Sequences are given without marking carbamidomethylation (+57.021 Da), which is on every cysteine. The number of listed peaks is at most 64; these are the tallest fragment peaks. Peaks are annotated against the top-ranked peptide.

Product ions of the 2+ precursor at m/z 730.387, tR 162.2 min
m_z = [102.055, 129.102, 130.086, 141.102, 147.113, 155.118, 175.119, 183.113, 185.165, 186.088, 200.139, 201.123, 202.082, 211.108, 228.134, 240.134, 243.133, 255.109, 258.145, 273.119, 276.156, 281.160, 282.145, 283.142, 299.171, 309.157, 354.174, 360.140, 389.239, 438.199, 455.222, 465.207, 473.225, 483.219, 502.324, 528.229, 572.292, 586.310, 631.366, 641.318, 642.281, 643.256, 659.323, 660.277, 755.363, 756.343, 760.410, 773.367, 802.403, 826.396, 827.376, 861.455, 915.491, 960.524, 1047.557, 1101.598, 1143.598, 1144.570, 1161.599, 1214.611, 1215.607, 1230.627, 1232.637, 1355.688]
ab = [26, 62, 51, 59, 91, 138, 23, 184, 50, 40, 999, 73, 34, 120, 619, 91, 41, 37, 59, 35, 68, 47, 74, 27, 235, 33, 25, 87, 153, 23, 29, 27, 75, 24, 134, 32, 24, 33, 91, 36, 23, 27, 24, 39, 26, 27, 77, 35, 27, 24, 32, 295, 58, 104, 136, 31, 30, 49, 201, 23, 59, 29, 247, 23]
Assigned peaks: imm. E 102.055 | y1-H2O 129.102 | y1-NH3 130.086 | y1 147.113 | int. VT-H2O 183.113 | int. AN 186.088 | a2 200.139 | int. VT 201.123 | int. NS 202.082 | b2-NH3 211.108 | b2 228.134 | int. EI 243.133 | int. ANS-H2O 255.109 | y2-H2O 258.145 | int. ANS 273.119 | y2 276.156 | b3-H2O 281.160 | b3-NH3 282.145 | b3 299.171 | int. TEE 360.140 | y3 389.239 | int. TEEI 473.225 | b5-NH3 483.219 | y4 502.324 | y5 631.366 | y6 760.410 | y7 861.455 | y8 960.524 | y9 1047.557 | y10-H2O 1143.598 | y10-NH3 1144.570 | y10 1161.599 | y11-NH3 1215.607 | y11 1232.637
Peptide: NLANSVTEEILEK, 0.99
Chemical formula: C62H106N16O24; Backbone bonds with an ion: 11 of 12; Taxon: Danio rerio; Precursor neutral mass: 1458.759 Da; Residues whose order the peaks leave open: N1-L2

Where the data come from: This one is from Danio rerio. Recorded for this sample: material: whole brain homogenate. Cleavage enzyme: trypsin. Instrument | Q Exactive.